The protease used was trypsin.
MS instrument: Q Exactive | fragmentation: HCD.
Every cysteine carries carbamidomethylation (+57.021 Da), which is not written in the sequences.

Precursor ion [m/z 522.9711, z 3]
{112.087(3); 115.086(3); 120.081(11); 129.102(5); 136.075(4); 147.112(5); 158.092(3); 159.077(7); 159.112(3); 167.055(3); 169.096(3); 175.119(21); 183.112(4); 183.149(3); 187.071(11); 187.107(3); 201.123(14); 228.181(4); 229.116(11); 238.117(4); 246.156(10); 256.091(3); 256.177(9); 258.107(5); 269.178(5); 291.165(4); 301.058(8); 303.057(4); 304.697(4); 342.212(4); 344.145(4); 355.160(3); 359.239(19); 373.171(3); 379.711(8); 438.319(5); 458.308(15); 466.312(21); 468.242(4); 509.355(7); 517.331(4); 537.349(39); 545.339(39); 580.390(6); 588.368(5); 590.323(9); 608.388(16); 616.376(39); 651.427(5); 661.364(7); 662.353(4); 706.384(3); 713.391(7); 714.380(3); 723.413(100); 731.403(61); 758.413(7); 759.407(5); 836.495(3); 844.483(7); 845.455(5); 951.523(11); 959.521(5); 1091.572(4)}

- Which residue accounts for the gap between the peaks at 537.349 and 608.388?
  Between the peaks lies a gap of 71.039, matching alanine (A), for which the residue mass is 71.037.

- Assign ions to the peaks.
  723.413 b7
731.403 y7
616.376 y6
537.349 b5
545.339 y5
466.312 b4
175.119 y1
359.239 y3
608.388 b6
458.308 y4
201.123 int. DI-28
951.523 b9
187.071 int. AD
229.116 int. DI
246.156 y2
256.177 b2
844.483 y8
509.355 a5
159.077 int. AS
713.391 y7-18
580.390 a6
959.521 y9
438.319 a4
258.107 int. AAD
269.178 b5^2
342.212 y3-17
1091.572 b11-18
468.242 int. PLAAD
228.181 a2
344.145 int. DID
304.697 b6^2
187.107 int. SV
706.384 b7-17
714.380 y7-17
836.495 b8
158.092 y1-17
159.112 int. SV-28
112.087 immonium R-17
373.171 int. DASV
169.096 int. SV-18

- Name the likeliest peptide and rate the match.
  1) RVPLAADIDASVIAR [high, 99%]

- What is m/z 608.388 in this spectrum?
  m/z 608.388: b6, the first 6 residues (RVPLAA), charge 1+.